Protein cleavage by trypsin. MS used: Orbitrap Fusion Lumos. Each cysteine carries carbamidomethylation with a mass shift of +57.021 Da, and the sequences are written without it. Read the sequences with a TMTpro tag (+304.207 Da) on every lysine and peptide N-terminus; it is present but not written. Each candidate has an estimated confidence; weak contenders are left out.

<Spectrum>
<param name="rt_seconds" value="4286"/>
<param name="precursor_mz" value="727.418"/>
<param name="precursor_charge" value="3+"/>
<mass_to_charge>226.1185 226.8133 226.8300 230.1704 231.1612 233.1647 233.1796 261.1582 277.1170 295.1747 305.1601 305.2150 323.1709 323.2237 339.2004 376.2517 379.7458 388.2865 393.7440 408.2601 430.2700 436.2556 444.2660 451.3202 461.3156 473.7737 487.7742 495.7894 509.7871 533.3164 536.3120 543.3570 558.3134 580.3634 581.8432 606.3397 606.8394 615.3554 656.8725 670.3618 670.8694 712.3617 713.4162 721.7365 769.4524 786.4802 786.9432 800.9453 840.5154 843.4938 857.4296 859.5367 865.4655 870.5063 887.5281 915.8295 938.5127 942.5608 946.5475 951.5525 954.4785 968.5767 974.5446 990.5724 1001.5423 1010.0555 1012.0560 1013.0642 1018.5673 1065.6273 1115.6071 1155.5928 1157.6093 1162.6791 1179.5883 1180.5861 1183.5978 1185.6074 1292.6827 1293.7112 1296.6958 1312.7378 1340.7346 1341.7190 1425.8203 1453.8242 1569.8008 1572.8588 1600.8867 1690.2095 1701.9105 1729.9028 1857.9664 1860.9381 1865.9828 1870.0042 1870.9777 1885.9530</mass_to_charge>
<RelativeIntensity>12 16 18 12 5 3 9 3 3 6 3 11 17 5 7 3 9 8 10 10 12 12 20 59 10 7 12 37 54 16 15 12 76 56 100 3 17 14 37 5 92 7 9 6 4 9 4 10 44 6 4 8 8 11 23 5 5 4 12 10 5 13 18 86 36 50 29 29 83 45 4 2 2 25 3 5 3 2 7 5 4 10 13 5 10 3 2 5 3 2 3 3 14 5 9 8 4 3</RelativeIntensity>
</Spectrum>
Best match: RVPETMPPQLFEK (near certain, 99%)
Modified residues: only the fixed ones | Chemical formula: C87[13C]14H164N20[15N]4O26S | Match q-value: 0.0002 | Observed mass: 2179.232 Da | Order taken from the database: V2-E4
Fragment annotation:
226.1185	internal-PQ
231.1612	b1^2+
233.1647	internal-LF-CO
261.1582	internal-LF
277.1170	internal-FE
305.2150	intact tag
323.1709	internal-PPQ
339.2004	internal-PQL
393.7440	b4^2+
436.2556	internal-PPQL
444.2660	b5^2+
451.3202	y1
461.3156	b1
509.7871	b6^2+
533.3164	y6^2+
543.3570	b2-NH3
558.3134	b7^2+
580.3634	y2
581.8432	y7^2+
606.8394	b8^2+
670.8694	b9^2+
712.3617	internal-PPQLFE
721.7365	precursor-NH3^3+
769.4524	b4-NH3
786.4802	b4
800.9453	b11^2+
840.5154	y4
859.5367	a5
865.4655	b12^2+
870.5063	b5-NH3
887.5281	b5
951.5525	y5-NH3
968.5767	y5
990.5724	a6
1001.5423	b6-NH3
1018.5673	b6
1065.6273	y6
1162.6791	y7
1293.7112	y8
1312.7378	a9
1340.7346	b9
1425.8203	a10
1453.8242	b10
1600.8867	b11
1701.9105	y12-H2O